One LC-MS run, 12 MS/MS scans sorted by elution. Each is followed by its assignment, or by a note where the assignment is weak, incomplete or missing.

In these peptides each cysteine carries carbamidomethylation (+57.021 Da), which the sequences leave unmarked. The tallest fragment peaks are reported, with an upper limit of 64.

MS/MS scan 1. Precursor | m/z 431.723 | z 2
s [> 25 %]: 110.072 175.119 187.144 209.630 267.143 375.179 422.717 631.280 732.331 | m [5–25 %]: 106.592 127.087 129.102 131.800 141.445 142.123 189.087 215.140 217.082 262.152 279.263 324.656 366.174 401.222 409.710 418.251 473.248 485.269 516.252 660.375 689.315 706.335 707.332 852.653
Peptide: not identified

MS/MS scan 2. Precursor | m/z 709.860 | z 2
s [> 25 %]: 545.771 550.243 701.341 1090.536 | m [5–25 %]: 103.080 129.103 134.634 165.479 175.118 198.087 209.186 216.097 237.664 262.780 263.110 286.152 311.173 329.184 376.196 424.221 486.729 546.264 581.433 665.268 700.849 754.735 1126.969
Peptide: QSLPSLKDSCQR, 0.90
Mods: only the fixed ones
Theoretical neutral mass: 1417.6984 Da
Explained intensity: 68%
Annotated peaks: 175.118 is y1+ | 550.243 is y4+ | 665.268 is y5+ | 1090.536 is y9+ | 545.771 is y9++ | 216.097 is b2+ | 329.184 is b3+ | 286.152 is y2-NH3+ | 198.087 is b2-H2O+ | 311.173 is b3-H2O+ | 700.849 is precursor-H2O++ | 701.341 is precursor-NH3++

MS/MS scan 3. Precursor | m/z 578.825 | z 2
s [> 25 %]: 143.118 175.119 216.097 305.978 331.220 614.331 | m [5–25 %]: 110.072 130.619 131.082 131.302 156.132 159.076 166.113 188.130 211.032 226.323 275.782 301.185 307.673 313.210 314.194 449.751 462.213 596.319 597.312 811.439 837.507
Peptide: SAGITLPADRR, 0.99
Mods: none
Theoretical neutral mass: 1155.6360 Da
Explained intensity: 59%
Annotated peaks: 175.119 is y1+ | 331.220 is y2+ | 614.331 is y5+ | 307.673 is y5++ | 159.076 is b2+ | 216.097 is b3+ | 313.210 is y2-H2O+ | 314.194 is y2-NH3+ | 596.319 is y5-H2O+ | 597.312 is y5-NH3+ | 811.439 is y7-NH3+ | 131.082 is a2+

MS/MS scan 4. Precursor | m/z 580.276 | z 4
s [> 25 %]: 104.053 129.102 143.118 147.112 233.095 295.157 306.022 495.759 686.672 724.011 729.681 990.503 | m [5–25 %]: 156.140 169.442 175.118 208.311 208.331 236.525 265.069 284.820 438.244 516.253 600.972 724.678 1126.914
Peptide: none found

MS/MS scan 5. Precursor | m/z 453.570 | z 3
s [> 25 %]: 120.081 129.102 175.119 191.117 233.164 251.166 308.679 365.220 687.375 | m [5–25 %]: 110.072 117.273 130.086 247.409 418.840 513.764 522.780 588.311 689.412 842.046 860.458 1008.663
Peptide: no confident match

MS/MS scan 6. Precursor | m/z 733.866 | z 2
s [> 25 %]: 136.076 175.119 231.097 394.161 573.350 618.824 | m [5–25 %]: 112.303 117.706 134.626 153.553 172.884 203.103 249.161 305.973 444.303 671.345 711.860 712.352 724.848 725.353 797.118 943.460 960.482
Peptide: TEYLSNADERLR, 0.99
Mods: none
Theoretical neutral mass: 1465.7161 Da
Explained intensity: 78%
Annotated peaks: 175.119 is y1+ | 444.303 is y3+ | 573.350 is y4+ | 960.482 is y8+ | 618.824 is y10++ | 231.097 is b2+ | 394.161 is b3+ | 671.345 is y5-NH3+ | 943.460 is y8-NH3+ | 203.103 is a2+ | 725.353 is precursor-NH3++ | 136.076 is immonium Y

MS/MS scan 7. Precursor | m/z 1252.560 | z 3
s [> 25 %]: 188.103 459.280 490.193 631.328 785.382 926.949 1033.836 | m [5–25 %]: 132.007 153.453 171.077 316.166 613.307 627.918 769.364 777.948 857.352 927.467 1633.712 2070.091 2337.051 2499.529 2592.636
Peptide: unassigned

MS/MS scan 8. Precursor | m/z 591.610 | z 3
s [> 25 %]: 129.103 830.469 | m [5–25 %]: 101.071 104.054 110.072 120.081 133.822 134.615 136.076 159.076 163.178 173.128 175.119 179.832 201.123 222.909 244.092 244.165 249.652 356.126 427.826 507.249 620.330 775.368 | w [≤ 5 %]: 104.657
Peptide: no reliable match

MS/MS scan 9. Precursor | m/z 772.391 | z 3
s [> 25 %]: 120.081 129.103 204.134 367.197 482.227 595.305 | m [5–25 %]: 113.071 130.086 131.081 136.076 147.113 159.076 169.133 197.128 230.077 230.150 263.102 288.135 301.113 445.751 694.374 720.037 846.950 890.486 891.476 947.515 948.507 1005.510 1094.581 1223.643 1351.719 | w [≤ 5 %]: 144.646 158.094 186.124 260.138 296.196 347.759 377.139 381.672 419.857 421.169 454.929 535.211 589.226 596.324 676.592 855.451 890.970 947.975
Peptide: GTFDNAETKKEFGPVVIDYGK, 0.99
Mods: none
Theoretical neutral mass: 2314.1481 Da
Explained intensity: 88%
Annotated peaks: 147.113 is y1+ | 204.134 is y2+ | 367.197 is y3+ | 482.227 is y4+ | 595.305 is y5+ | 694.374 is y6+ | 890.486 is y8+ | 445.751 is y8++ | 947.515 is y9+ | 1094.581 is y10+ | 1223.643 is y11+ | 1351.719 is y12+ | 855.451 is y15++ | 890.970 is y16++ | 1005.510 is y18++ | 159.076 is b2+ | 421.169 is b4+ | 535.211 is b5+ | 129.103 is y1-H2O+ | 130.086 is y1-NH3+ | 186.124 is y2-H2O+ | 846.950 is y15-NH3++ | 288.135 is b3-H2O+ | 589.226 is b6-NH3+ | 131.081 is a2+ | 169.133 is int. PV-CO | 197.128 is int. PV | 230.077 is int. DN | 230.150 is int. TK | 263.102 is int. FD | 296.196 is int. PVV | 301.113 is int. DNA | 120.081 is immonium F | 136.076 is immonium Y | 891.476 is y16++ isotope

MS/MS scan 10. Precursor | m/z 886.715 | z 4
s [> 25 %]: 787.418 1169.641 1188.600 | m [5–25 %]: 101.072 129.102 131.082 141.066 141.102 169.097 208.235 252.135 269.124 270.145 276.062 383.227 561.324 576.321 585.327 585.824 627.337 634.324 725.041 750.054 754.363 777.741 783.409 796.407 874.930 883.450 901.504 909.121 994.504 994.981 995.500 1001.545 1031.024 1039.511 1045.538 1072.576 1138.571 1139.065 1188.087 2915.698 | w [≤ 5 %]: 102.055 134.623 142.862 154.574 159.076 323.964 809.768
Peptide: GTQGAEEVLRAHEEQLKEAQAVPATLPELEATK, 0.90
Mods: none
Theoretical neutral mass: 3542.8217 Da
Explained intensity: 70%
Annotated peaks: 561.324 is y5+ | 787.418 is y7+ | 1001.545 is y9+ | 1072.576 is y10+ | 1169.641 is y11+ | 585.327 is y11++ | 159.076 is b2+ | 754.363 is b14++ | 874.930 is b16++ | 1138.571 is b21++ | 1188.087 is b22++ | 129.102 is y1-H2O+ | 576.321 is y11-H2O++ | 141.066 is b2-H2O+ | 269.124 is b3-H2O+ | 994.504 is b18-H2O++ | 994.981 is b18-NH3++ | 131.082 is a2+ | 141.102 is int. PA-CO | 169.097 is int. PA | 252.135 is int. PAT-H2O | 270.145 is int. PAT | 383.227 is int. PATL | 101.072 is immonium Q | 102.055 is immonium E | 1139.065 is b21++ isotope

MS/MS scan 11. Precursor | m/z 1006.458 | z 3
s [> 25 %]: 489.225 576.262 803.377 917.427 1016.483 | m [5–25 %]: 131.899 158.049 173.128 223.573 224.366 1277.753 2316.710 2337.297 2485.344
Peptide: SLKFDGM(+15.99)WIDMNEPSSFVNGAVSPGCR, 0.30; else SLKFDGMWIDM(+15.99)NEPSSFVNGAVSPGCR, 0.30
Same sequence; the site is what is uncertain.
Annotated peaks (top candidate): 489.225 is y4+ | 576.262 is y5+ | 803.377 is y8+ | 917.427 is y9+ | 1016.483 is y10+ | 173.128 is a2+

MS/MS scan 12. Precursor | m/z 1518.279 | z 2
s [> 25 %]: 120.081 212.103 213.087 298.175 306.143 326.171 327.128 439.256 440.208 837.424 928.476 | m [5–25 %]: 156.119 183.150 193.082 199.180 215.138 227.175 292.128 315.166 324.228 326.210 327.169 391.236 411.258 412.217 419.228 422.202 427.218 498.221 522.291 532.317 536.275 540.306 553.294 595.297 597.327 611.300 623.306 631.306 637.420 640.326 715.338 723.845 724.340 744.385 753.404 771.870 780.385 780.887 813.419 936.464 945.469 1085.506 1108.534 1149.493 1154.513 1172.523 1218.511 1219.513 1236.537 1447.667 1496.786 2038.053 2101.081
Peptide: ENTLM(+15.99)FM(+15.99)HLSPILLLSLNPDIITGFSS, 0.90
Mods: oxidation on M5 and oxidation on M7
Theoretical neutral mass: 3034.5395 Da
Explained intensity: 56%
Annotated peaks: 193.082 is y2+ | 498.221 is y5+ | 611.300 is y6+ | 936.464 is y9+ | 1149.493 is b9+ | 1236.537 is b10+ | 780.385 is b13++ | 327.128 is b3-H2O+ | 440.208 is b4-H2O+ | 1085.506 is b9-CH4SO+ | 1218.511 is b10-H2O+ | 1219.513 is b10-NH3+ | 771.870 is b13-NH3++ | 928.476 is b16-NH3++ | 292.128 is int. GFS | 298.175 is int. LSP | 306.143 is int. TGF | 315.166 is int. SLN | 324.228 is int. PIL | 326.171 is int. PDI | 411.258 is int. LSPI | 412.217 is int. SLNP | 419.228 is int. ITGF | 439.256 is int. PDII | 540.306 is int. PDIIT | 597.327 is int. PDIITG | 120.081 is immonium F

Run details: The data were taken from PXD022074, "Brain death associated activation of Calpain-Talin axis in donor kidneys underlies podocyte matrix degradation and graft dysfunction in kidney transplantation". The origin of the sample is Homo sapiens. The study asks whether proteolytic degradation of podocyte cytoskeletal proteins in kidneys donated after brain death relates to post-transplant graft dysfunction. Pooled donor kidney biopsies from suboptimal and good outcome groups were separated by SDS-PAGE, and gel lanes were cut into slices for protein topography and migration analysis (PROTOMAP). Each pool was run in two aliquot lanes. Recorded for this sample: run type: fraction series; material: kidney cortex biopsy, pooled; fraction: gel slice 03. Protease for the digest: trypsin. Mass spectrometer used: Q Exactive HF.